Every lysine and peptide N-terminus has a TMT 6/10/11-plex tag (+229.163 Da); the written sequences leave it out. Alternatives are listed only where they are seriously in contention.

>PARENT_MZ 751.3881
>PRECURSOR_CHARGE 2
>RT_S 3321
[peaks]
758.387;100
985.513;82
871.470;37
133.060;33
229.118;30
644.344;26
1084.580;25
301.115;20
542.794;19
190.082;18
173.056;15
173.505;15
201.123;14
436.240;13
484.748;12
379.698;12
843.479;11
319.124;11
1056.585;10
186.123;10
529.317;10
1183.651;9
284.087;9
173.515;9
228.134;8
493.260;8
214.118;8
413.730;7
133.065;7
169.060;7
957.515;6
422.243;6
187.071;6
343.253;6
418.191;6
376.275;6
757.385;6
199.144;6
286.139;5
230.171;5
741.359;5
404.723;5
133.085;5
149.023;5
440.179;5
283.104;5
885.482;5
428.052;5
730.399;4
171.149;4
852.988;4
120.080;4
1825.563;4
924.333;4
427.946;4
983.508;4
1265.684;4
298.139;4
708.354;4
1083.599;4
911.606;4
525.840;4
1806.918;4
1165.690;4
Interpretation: LGEDNINVVEGN, 0.99
PTMs: only the fixed ones
Elemental formula: C60[13C]4H105N16[15N]O24
Calculated monoisotopic mass: 1500.7623 Da
Precursor mass error: -0.4 ppm
Protein: Serine protease 1 (PRSS1, P00760)
Residues: 73-84
Order not fixed by the main ion series: G2-E3
Matched peaks: {"133.060": "y1", "169.060": "internal GE-H2O", "171.149": "internal VV-CO", "173.056": "y2-NH3", "186.123": "internal NV-CO", "187.071": "internal GE", "190.082": "y2", "199.144": "internal VV", "201.123": "internal VE-CO", "214.118": "internal NV", "228.134": "internal NI", "229.118": "internal VE", "230.171": "intact tag", "286.139": "internal VEG", "301.115": "y3-H2O", "319.124": "y3", "343.253": "b1", "418.191": "y4", "529.317": "b3", "644.344": "b4", "741.359": "b5-NH3", "758.387": "b5", "843.479": "a6", "871.470": "b6", "957.515": "a7", "985.513": "b7", "1056.585": "a8", "1084.580": "b8", "1183.651": "b9"}

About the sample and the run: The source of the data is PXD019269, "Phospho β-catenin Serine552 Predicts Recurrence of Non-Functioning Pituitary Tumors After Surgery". The sample originates from Homo sapiens. Phosphoproteomic comparison of non-functioning pituitary neuroendocrine tumours grouped as non-invasive/non-recurrent, invasive and recurrent, aiming to find phosphorylation markers of recurrence after surgery. Tumour lysates were pooled per subgroup, TMT 4-plex labelled, combined, fractionated into 12 fractions and each fraction run in duplicate. The sample: material: pituitary tumour tissue; clinical group: non-functioning pituitary tumour; extract: TiO2 phosphopeptide enrichment; tmt channels: non-invasive/non-recurrent (126), invasive (127, 129), recurrent (130); fraction: bRPLC fraction 10. The peptides come from proteins digested with trypsin. Spectra were recorded on LTQ Orbitrap using HCD fragmentation.